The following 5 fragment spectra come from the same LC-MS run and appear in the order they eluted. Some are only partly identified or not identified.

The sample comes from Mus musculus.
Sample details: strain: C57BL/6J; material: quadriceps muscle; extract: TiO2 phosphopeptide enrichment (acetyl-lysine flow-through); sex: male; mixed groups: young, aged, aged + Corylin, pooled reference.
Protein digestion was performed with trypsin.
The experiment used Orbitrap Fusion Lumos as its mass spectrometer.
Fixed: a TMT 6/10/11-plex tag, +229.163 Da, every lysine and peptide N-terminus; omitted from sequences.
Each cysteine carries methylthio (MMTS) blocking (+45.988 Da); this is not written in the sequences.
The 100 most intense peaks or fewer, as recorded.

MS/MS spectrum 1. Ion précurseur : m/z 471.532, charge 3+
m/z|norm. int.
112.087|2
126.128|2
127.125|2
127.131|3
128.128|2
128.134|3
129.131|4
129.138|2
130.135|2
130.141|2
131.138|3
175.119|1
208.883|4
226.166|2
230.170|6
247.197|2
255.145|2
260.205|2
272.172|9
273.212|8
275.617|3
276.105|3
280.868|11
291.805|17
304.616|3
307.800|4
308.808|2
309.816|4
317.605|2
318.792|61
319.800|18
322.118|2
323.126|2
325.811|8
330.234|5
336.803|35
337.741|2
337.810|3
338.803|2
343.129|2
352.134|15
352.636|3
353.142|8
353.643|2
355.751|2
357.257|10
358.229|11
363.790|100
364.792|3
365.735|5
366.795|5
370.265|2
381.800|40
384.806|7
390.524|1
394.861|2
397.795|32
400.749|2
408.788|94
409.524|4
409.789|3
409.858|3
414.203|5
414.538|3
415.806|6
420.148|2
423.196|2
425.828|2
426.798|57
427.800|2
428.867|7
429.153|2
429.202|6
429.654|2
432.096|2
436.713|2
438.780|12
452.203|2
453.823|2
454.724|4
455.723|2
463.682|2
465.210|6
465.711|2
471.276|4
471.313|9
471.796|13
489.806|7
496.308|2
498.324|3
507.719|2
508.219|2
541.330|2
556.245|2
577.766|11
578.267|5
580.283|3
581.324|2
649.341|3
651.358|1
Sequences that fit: not identified

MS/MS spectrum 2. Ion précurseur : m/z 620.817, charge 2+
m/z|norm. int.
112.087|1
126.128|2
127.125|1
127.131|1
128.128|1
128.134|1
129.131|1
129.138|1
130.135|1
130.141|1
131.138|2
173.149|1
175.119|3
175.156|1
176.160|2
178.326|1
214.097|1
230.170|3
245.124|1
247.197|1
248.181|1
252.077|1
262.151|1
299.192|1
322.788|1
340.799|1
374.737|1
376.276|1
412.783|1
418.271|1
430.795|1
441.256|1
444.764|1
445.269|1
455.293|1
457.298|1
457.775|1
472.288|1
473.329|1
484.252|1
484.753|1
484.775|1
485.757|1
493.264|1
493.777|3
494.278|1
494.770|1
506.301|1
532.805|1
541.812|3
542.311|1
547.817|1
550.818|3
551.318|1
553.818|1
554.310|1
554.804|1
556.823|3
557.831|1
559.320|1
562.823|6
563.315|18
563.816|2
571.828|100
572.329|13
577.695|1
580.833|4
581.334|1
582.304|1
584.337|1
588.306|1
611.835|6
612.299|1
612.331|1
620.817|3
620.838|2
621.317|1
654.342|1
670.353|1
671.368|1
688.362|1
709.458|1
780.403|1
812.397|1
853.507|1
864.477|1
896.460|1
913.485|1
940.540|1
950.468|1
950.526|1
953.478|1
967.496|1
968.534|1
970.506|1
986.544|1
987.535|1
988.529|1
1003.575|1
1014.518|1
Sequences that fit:
- S(+79.97)RESPLSR: very low, 30%
Ion assignments: 112.09 [immonium R-NH3] | 126.13 [tag reporter] | 127.13 [tag reporter] | 127.13 [tag reporter] | 128.13 [tag reporter] | 128.13 [tag reporter] | 129.13 [tag reporter] | 129.14 [tag reporter] | 130.14 [tag reporter] | 130.14 [tag reporter] | 131.14 [tag reporter] | 175.12 [y1] | 230.17 [intact tag] | 245.12 [y2-NH3] | 262.15 [y2] | 441.26 [b6-H3PO4++] | 455.29 [b2-H3PO4] | 472.29 [y4] | 484.78 [b7-H3PO4++] | 559.32 [y5] | 571.83 [prec-H3PO4++] | 572.33 [prec-H3PO4++ 13C] | 584.34 [b3-H3PO4] | 612.30 [prec-NH3++] | 620.82 [prec++] | 621.32 [prec++ 13C] | 670.35 [y6-H2O] | 671.37 [b4-H3PO4] | 688.36 [y6] | 968.53 [b7-H3PO4]

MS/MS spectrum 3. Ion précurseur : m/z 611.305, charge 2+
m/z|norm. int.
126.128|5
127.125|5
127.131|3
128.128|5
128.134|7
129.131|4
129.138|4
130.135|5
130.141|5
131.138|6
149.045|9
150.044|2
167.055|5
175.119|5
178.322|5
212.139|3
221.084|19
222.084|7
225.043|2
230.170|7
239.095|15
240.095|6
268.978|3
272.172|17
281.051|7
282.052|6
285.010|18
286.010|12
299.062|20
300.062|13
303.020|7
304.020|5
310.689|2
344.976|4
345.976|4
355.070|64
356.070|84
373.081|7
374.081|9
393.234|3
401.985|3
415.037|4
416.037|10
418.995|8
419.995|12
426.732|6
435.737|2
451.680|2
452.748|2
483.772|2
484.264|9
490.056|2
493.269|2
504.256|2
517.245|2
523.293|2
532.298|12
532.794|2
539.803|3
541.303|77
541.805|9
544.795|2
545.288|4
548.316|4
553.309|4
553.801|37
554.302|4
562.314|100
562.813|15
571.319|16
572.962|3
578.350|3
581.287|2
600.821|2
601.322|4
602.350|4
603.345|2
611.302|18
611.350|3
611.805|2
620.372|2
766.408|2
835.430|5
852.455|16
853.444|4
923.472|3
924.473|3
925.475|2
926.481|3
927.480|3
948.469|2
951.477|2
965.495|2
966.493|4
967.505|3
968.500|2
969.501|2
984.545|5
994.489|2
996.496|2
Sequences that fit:
- YARYS(+79.97)PR: high, 90%
Elemental formula: C49[13C]4H82N14[15N]O16P
Calculated mass: 1220.5906 Da
Taxon: Mus musculus
Ion assignments: 126.13 [tag reporter] | 127.13 [tag reporter] | 127.13 [tag reporter] | 128.13 [tag reporter] | 128.13 [tag reporter] | 129.13 [tag reporter] | 129.14 [tag reporter] | 130.14 [tag reporter] | 130.14 [tag reporter] | 131.14 [tag reporter] | 175.12 [y1] | 230.17 [intact tag] | 272.17 [y2] | 393.23 [b1] | 426.73 [b5-H3PO4++] | 504.26 [y4-H3PO4] | 562.31 [prec-H3PO4++] | 562.81 [prec-H3PO4++ 13C] | 603.35 [b3-NH3] | 611.30 [prec++] | 611.81 [prec++ 13C] | 620.37 [b3] | 766.41 [b4-NH3] | 852.46 [b5-H3PO4]

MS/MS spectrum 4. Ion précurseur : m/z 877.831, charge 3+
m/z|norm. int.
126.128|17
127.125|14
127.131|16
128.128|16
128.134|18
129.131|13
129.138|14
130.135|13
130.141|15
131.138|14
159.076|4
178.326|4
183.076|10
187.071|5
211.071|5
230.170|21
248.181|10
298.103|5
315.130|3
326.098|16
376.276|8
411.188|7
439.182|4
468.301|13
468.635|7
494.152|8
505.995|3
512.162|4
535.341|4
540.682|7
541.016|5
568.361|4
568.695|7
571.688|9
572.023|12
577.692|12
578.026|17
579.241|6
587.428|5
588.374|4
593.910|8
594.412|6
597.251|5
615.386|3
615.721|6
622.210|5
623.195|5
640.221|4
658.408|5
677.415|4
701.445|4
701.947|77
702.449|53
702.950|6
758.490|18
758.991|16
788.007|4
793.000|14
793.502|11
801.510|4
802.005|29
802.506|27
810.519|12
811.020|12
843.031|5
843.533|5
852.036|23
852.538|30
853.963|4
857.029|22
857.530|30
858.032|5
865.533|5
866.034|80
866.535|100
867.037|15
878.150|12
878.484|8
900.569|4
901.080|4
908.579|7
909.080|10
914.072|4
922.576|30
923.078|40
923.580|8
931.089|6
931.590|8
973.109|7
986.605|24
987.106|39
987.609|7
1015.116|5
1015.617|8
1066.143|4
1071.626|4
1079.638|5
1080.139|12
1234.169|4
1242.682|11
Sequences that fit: not identified

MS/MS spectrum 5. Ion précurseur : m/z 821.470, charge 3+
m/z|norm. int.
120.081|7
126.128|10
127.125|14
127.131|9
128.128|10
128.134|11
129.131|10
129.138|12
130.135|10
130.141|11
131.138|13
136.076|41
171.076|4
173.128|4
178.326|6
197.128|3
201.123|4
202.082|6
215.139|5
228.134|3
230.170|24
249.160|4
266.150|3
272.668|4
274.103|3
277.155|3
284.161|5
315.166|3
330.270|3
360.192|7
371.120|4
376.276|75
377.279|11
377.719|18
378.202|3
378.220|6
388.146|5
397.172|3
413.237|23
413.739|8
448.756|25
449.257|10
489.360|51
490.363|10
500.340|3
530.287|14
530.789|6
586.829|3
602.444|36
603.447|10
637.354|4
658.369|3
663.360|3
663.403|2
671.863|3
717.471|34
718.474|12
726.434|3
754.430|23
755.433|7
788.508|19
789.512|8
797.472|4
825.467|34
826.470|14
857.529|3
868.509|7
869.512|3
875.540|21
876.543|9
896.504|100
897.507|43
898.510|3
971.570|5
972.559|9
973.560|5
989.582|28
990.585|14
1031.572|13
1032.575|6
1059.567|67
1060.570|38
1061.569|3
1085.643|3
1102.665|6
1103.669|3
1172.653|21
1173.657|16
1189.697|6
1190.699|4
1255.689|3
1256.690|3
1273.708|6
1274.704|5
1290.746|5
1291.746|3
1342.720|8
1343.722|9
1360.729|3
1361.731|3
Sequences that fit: unassigned